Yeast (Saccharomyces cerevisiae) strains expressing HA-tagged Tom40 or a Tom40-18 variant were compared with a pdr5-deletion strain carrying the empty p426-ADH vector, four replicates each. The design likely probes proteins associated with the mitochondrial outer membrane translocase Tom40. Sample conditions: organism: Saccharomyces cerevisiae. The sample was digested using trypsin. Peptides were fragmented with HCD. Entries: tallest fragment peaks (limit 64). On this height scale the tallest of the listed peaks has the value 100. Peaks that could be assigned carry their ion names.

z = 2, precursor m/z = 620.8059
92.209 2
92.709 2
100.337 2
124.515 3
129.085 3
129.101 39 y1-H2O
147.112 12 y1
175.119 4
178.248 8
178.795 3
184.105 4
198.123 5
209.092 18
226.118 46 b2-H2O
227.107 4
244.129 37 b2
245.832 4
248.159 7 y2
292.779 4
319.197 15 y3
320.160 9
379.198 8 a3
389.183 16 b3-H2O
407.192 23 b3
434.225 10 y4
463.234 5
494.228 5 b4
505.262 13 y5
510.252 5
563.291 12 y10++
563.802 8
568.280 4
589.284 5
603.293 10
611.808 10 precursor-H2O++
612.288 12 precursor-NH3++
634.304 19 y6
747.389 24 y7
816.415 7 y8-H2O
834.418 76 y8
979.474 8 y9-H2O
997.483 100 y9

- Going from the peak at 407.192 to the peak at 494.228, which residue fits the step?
  For a gap of 87.036, the match is serine (S), with residue mass 87.032.

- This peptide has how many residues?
  Residue count: 11.

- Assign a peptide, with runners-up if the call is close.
  DKYSLEADATK
Confidence in the match: 99%
Lower-ranked matches: none